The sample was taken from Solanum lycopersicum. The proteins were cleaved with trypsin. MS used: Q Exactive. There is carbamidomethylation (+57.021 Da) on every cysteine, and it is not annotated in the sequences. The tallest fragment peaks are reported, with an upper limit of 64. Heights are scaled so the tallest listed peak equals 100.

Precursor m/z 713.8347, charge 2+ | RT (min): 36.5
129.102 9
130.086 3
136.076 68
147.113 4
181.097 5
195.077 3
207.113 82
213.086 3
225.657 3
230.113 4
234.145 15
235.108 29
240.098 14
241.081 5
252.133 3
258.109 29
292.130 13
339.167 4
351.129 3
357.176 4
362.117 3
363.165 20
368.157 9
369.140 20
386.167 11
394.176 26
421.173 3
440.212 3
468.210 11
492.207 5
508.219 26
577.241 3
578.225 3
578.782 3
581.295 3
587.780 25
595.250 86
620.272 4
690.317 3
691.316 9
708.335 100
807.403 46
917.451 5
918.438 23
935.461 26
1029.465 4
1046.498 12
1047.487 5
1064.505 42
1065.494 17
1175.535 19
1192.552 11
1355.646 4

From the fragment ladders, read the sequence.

With m/z 713.8347 and charge 2+, the precursor has a neutral mass of 1425.655 Da.

The y ladder begins at 19.018 (water plus a proton) and is read from the C-terminus:
y1 147.113: +128.095 = K
y2 234.145: +87.032 = S
y3 394.176: +160.031 = C(+57.02)
y4 508.219: +114.043 = N
y5 595.250: +87.031 = S
y6 708.335: +113.085 = L/I
y7 807.403: +99.068 = V
y8 935.461: +128.058 = Q
y9 1064.505: +129.044 = E
y10 1192.552: +128.047 = Q
The whole peptide (MH+) lies 234.11 above the last y ion, matching a gap (could be A + Y, or F + S, or H + P, in either order)

b series (read from the N-terminus; start 1.007, a proton):
b2 235.108: +234.101 = a gap (could be A + Y, or F + S, or H + P, in either order)
b3 363.165: +128.057 = Q
b4 492.207: +129.042 = E
b5 620.272: +128.065 = Q

Sequence with mass gaps: [234.101 Da]QEQVLSNCSK. Any L could be I.

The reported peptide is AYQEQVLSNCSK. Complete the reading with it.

234.101 = AY (calculated 234.100)
The peptide's calculated mass is 1425.656 Da.

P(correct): 99%
Peaks accounted for: {"708.335": "y6", "595.250": "y5", "207.113": "a2", "136.076": "Y immonium", "807.403": "y7", "1064.505": "y9", "258.109": "internal QE", "235.108": "b2", "935.461": "y8", "508.219": "y4", "394.176": "y3", "587.780": "y10-H2O++", "918.438": "y8-NH3", "363.165": "b3", "234.145": "y2", "240.098": "internal QE-H2O", "292.130": "internal YQ", "1046.498": "y9-H2O", "386.167": "internal QEQ", "1192.552": "y10", "129.102": "y1-H2O", "368.157": "internal QEQ-H2O", "1047.487": "y9-NH3", "492.207": "b4", "917.451": "y8-H2O", "620.272": "b5", "230.113": "internal QE-CO", "357.176": "internal EQV", "147.113": "y1", "339.167": "internal EQV-H2O", "577.241": "y5-H2O", "578.225": "y5-NH3", "690.317": "y6-H2O", "421.173": "internal YQE", "130.086": "y1-NH3"}